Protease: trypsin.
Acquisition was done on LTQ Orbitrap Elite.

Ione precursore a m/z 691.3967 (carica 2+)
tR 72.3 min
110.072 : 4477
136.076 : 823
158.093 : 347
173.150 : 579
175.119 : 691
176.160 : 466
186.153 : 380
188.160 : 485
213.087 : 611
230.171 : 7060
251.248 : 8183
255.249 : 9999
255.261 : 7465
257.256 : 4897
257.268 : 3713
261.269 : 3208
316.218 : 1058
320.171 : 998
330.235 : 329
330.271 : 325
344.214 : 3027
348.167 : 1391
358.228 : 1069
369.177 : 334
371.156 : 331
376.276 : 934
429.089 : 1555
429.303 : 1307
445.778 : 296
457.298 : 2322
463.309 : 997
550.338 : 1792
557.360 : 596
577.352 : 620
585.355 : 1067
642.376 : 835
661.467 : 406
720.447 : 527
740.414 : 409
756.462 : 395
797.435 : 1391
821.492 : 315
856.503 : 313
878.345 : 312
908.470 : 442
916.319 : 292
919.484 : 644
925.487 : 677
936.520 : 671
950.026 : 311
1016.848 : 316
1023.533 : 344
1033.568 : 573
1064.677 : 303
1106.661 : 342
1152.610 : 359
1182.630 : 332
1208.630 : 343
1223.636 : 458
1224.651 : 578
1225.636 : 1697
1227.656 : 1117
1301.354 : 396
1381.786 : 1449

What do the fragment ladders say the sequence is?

The neutral mass calculated from the precursor m/z 691.3967 and charge 2+ is 1380.779 Da.

y ladder from the C-terminus, baseline water + proton = 19.018:
y1 376.276: +357.258 = K(+229.16)
y2 463.309: +87.033 = S
y3 577.352: +114.043 = N
y4 740.414: +163.062 = Y
y5 797.435: +57.021 = G
y6 925.487: +128.052 = Q
Gap between the last y ion and the whole peptide (MH+): 456.30 = maybe A + R, or L/I + N, or Q + V, after taking off the terminal +229.16; order not shown

b series, N-terminal residue first, counted from a proton (1.007):
b1 344.214: +343.207 = N with the terminal +229.16
b2 457.298: +113.084 = L/I
b3 585.355: +128.057 = Q
b4 642.376: +57.021 = G
b6 919.484: +277.108 = maybe N + Y; order not shown
Whole peptide (MH+, less water) minus the last b ion: 444.29 = maybe K(+229.16) + S; order not shown

matched_peptide = (tmt)-NLQGYNSK(tmt); calculated_mass = 1380.777 Da. The steps do not tell L from I, so the letters chosen there are not shown by the ladders.

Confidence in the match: high
Marked peaks: imm. Y = 136.076 | intact tag = 230.171 | a1 = 316.218 | b1 = 344.214 | y1 = 376.276 | a2 = 429.303 | b2 = 457.298 | y2 = 463.309 | a3 = 557.360 | y3 = 577.352 | b3 = 585.355 | b4 = 642.376 | y4 = 740.414 | y5 = 797.435 | y6-NH3 = 908.470 | b6 = 919.484 | y6 = 925.487 | prec = 1381.786